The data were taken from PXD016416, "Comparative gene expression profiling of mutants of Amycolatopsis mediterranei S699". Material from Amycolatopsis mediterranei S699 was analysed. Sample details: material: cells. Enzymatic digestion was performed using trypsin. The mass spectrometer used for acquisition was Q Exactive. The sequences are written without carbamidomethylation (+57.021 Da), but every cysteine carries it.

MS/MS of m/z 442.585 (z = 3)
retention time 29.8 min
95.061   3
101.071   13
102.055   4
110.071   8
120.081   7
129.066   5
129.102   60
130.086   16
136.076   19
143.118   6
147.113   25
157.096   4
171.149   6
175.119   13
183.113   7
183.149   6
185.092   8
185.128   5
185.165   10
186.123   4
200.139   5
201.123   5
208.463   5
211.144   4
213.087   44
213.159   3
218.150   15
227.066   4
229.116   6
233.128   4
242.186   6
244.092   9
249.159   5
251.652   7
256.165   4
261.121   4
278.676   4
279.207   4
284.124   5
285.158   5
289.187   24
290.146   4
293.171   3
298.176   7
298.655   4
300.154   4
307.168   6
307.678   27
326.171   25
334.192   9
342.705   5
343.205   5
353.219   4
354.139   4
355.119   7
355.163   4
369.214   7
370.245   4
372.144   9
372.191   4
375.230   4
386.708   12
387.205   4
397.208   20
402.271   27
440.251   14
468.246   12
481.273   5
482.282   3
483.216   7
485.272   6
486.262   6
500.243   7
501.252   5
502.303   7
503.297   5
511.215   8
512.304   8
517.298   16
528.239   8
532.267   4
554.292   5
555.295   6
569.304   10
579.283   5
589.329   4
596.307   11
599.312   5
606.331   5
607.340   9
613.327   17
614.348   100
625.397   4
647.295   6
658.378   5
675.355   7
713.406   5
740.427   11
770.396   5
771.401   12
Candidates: {"IKQDQVPDIAAK": "99%"}
Modifications: none | Share of listed intensity explained: 48% | From protein: Peptidase/hydrolase (RAM_25245, A0A9R0NZG3) | Protein positions: 405-416 | Species: Amycolatopsis mediterranei | Order taken from the database: I1-K2
Annotation: {"imm(Q)": 101.071, "y1-H2O": 129.102, "y1-NH3": 130.086, "y1": 147.113, "y2-H2O": 200.139, "y2-NH3": 201.123, "y2": 218.150, "b2": 242.186, "int. IAA": 256.165, "y3": 289.187, "b5-NH3²⁺": 298.655, "int. DIA": 300.154, "b5²⁺": 307.168, "y6²⁺": 307.678, "int. PDI": 326.171, "b3-NH3": 353.219, "b3": 370.245, "int. PDIA": 397.208, "y4": 402.271, "b4-NH3": 468.246, "b4": 485.272, "int. KQDQ": 500.243, "y5": 517.298, "b5-NH3": 596.307, "b5": 613.327, "y6": 614.348}